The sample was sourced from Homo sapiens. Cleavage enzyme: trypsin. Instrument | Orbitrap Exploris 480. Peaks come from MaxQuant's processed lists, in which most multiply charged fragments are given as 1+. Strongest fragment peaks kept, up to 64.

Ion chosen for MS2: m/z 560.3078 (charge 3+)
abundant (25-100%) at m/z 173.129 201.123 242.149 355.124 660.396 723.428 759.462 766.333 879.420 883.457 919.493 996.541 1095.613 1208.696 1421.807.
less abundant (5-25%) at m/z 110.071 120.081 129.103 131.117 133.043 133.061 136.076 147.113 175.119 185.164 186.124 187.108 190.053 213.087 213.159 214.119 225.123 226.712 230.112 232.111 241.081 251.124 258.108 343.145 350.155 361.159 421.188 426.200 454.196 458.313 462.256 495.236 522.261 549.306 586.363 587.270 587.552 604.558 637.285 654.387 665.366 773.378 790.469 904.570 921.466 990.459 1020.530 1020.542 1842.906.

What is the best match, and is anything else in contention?
QENVLVIC[+57.0215]HQAVLR 0.99

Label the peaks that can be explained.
{"y10": 1208.696, "y8": 996.541, "y7": 883.457, "y9": 1095.613, "y6": 723.428, "b3-NH3": 355.124, "y12": 1421.807, "y5": 586.363, "b4-NH3": 454.196, "H immonium": 110.071, "int(VL-CO)": 185.164, "C(cam) immonium": 133.043, "int(VL)": 213.159, "b2-NH3": 241.081, "y4": 458.313, "b6-H2O": 665.366, "a2": 230.112, "y11^2": 654.387, "y1": 175.119, "int(NV-CO)": 186.124, "b2": 258.108, "int(NV)": 214.119}

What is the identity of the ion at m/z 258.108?
That's b2 at m/z 258.108, in other words the first 2 residues (QE), charge 1+.

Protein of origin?
6-phosphofructo-2-kinase/fructose-2,6-bisphosphatase 3 (PFKFB3, Q16875), residues 380 to 393.

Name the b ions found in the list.
b2.